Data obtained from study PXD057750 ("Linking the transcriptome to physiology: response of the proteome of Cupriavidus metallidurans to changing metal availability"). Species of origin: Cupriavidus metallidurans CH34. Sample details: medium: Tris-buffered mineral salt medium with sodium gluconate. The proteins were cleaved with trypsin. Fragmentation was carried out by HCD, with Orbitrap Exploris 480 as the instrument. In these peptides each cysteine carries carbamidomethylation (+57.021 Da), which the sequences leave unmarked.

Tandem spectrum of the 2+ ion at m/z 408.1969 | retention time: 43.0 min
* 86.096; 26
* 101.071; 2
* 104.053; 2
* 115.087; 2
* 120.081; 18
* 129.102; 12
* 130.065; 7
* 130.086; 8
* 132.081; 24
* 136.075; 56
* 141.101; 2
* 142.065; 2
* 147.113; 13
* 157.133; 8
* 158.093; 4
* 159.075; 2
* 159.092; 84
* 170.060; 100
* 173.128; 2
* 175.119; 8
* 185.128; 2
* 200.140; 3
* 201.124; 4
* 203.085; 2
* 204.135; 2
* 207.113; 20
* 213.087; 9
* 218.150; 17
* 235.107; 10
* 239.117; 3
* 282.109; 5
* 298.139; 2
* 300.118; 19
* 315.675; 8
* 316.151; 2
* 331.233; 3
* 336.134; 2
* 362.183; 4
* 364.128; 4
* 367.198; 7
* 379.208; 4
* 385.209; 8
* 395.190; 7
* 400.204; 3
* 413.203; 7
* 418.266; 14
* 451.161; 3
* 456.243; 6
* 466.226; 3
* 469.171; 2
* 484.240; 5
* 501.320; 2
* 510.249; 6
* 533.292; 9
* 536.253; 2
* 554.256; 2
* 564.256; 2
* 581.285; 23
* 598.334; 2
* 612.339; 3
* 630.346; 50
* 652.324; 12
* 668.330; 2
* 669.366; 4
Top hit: YAAMFGR
Reliability: 99%
Elemental formula: C37H54N10O9S
Mass error: -0.4 ppm
Share of listed intensity explained: 25%
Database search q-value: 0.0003
Species: Cupriavidus metallidurans
Measured neutral mass: 814.379 Da
Annotated peaks:
* 86.096; 26 unassigned
* 101.071; 2 unassigned
* 104.053; 2 M immonium
* 115.087; 2 unassigned
* 120.081; 18 F immonium
* 129.102; 12 unassigned
* 130.065; 7 unassigned
* 130.086; 8 unassigned
* 132.081; 24 unassigned
* 136.075; 56 Y immonium
* 141.101; 2 unassigned
* 142.065; 2 unassigned
* 147.113; 13 unassigned
* 157.133; 8 unassigned
* 158.093; 4 y1-NH3
* 159.075; 2 unassigned
* 159.092; 84 unassigned
* 170.060; 100 unassigned
* 173.128; 2 unassigned
* 175.119; 8 y1
* 185.128; 2 unassigned
* 200.140; 3 unassigned
* 201.124; 4 unassigned
* 203.085; 2 unassigned
* 204.135; 2 unassigned
* 207.113; 20 a2
* 213.087; 9 unassigned
* 218.150; 17 unassigned
* 235.107; 10 b2
* 239.117; 3 unassigned
* 282.109; 5 unassigned
* 298.139; 2 unassigned
* 300.118; 19 unassigned
* 315.675; 8 unassigned
* 316.151; 2 unassigned
* 331.233; 3 unassigned
* 336.134; 2 unassigned
* 362.183; 4 y3-NH3
* 364.128; 4 unassigned
* 367.198; 7 unassigned
* 379.208; 4 y3
* 385.209; 8 unassigned
* 395.190; 7 unassigned
* 400.204; 3 unassigned
* 413.203; 7 unassigned
* 418.266; 14 unassigned
* 451.161; 3 unassigned
* 456.243; 6 unassigned
* 466.226; 3 unassigned
* 469.171; 2 unassigned
* 484.240; 5 unassigned
* 501.320; 2 unassigned
* 510.249; 6 y4
* 533.292; 9 unassigned
* 536.253; 2 unassigned
* 554.256; 2 unassigned
* 564.256; 2 y5-NH3
* 581.285; 23 y5
* 598.334; 2 unassigned
* 612.339; 3 unassigned
* 630.346; 50 unassigned
* 652.324; 12 y6
* 668.330; 2 unassigned
* 669.366; 4 unassigned
Probably mixed in: WPDSIAK (2+, m/z 408.72): y1 147.11, y2 218.15, y3 331.23, y4 418.27, y5 533.29, y6 630.35